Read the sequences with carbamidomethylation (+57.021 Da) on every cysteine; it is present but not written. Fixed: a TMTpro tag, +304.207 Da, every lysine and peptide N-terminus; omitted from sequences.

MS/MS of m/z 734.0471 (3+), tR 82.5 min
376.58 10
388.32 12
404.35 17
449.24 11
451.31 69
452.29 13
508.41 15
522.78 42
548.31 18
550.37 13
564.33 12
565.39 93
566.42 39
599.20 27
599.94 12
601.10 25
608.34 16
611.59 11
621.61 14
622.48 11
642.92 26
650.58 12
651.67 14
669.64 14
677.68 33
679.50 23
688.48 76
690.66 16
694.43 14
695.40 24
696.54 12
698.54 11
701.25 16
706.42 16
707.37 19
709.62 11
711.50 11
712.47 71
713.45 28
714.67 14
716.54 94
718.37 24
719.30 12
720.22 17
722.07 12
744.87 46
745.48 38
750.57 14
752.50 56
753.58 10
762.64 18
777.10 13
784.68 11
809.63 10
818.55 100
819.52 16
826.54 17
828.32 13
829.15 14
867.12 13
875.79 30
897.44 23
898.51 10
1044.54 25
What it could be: {"VTNMM[Oxidation]FSEDLFNK": "more likely than not", "VTNM[Oxidation]MFSEDLFNK": "less likely"}
The peaks do not settle the modification site.
Labelled peaks, taking the likeliest candidate: {"b1": 404.35, "y1": 451.31, "y1 isotope": 452.29, "b6²⁺": 522.78, "y2-NH3": 548.31, "y2": 565.39, "b9²⁺": 688.48, "y3-H2O": 694.43, "y3-NH3": 695.40, "y3-NH3 isotope": 696.54, "y3": 712.47, "y3 isotope": 713.45, "b10²⁺": 744.87, "b11²⁺": 818.55, "b5": 897.44, "b5 isotope": 898.51, "b6": 1044.54}

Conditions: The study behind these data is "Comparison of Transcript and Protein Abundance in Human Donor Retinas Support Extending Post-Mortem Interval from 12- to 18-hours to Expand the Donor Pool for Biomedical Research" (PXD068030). Taxonomy: Homo sapiens. The sample: material: retina (macular punch inferior to fovea); mixed in multiplex: post-mortem interval 12 h and 18 h, 7 donors; fraction: high pH fraction 32% acetonitrile. The proteins were cleaved with trypsin. Fragmentation: CID; instrument: Orbitrap Eclipse. Expect fragment mass errors of up to 0.5 m/z.